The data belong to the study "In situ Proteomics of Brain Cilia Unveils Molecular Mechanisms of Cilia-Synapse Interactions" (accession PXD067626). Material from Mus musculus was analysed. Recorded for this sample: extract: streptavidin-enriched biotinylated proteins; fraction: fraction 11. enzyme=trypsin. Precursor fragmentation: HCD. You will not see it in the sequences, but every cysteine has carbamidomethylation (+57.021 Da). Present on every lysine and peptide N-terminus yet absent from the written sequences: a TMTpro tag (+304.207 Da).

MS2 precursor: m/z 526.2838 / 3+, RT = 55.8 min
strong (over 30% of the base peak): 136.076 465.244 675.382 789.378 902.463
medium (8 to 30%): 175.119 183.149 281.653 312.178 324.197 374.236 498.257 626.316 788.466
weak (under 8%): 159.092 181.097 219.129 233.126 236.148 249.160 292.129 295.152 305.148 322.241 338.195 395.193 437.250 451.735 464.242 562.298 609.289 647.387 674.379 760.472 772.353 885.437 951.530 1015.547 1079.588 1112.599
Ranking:
#1 CPLLYQWHR - confident, 99%
PTMs: only the fixed ones
Chemical formula: C67[13C]7H110N18[15N]2O16S
Share of listed intensity explained: 86%
Protein's organism: Mus musculus
Interpreted peaks:
b1	465.24
y5	789.38
b3	675.38
y6	902.46
imm Y	136.08
y4	626.32
b4	788.47
y3	498.26
y1	175.12
y2	312.18
a3	647.39
y5++	395.19
y5-NH3	772.35
y4-NH3	609.29
y8	1112.60
b5	951.53
y6-NH3	885.44
imm W	159.09
y7	1015.55
a1	437.25
internal YQ	292.13
b6	1079.59
a4	760.47
b2	562.30
y6++	451.74
y2-NH3	295.15
y4-NH3++	305.15